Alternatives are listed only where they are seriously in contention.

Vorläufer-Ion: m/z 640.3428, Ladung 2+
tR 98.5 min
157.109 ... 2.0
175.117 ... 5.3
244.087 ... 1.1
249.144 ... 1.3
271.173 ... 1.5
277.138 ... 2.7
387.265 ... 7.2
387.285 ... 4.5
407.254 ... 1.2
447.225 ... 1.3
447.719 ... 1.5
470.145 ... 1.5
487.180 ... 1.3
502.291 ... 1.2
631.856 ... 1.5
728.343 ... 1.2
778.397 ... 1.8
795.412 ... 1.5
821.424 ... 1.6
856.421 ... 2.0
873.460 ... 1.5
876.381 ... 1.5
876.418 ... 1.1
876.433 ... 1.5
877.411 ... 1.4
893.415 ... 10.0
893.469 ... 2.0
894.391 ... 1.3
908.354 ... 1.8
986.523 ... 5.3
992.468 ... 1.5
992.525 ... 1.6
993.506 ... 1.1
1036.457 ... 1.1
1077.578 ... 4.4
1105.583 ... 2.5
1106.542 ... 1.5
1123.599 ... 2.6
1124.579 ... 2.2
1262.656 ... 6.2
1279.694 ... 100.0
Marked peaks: y1 (175.117); y3 (387.265); y4 (502.291); y7 (873.460); y8 (986.523); y9 (1123.599); b3 (407.254); b6 (778.397); b7 (893.415); b9 (1105.583); y1-H2O (157.109); y2-NH3 (271.173); y6-NH3 (728.343); y7-NH3 (856.421); y9-NH3 (1106.542); b2-NH3 (277.138); b7-NH3 (876.381); a9 (1077.578); p (1279.694); QNED internal (487.180)
Sequences that fit:
1. RHIQNEDVLR - 0.99
Monoisotopic mass: 1278.6793 Da; Precursor mass error: -6.4 ppm; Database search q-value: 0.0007; From protein: Pyridoxine 5'-phosphate synthase (pdxJ, Q9ZJ29); Location: 49-58; Protein's organism: Helicobacter pylori; Order taken from the database: Q4-E6, V8-L9

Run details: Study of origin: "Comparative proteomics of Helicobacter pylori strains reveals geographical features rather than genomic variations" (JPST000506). Sample conditions: organism: Helicobacter pylori. Enzyme: trypsin.